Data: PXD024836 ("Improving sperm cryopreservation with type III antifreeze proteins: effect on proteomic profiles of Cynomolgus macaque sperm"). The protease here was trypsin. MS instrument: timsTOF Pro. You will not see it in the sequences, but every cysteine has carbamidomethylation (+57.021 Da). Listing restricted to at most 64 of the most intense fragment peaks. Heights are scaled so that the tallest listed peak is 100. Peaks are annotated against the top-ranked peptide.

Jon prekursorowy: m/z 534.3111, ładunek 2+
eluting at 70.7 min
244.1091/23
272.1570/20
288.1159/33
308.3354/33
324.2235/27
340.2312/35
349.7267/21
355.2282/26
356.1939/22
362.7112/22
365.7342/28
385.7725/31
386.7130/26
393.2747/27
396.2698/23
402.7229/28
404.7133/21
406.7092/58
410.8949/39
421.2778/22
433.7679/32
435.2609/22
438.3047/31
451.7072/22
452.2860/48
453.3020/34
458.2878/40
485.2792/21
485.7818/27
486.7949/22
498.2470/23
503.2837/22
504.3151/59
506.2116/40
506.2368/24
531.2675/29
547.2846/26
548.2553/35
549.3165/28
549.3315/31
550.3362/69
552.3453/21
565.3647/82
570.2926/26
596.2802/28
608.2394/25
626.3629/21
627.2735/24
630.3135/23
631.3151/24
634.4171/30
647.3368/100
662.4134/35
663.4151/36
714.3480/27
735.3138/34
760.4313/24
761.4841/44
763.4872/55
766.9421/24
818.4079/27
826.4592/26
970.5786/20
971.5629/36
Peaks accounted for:
| m/z | ion |
|---|---|
| 647.3368 | y5 |
| 760.4313 | y6 |
| 970.5786 | y8 |
| 485.7818 | y8^2 |
| 421.2778 | b4 |
| 549.3315 | b5 |
| 662.4134 | b6 |
| 761.4841 | b7 |
| 630.3135 | y5-NH3 |
Proposed sequence: PPLLQIVCK (confidence 0.75); none of these (confidence 0.25)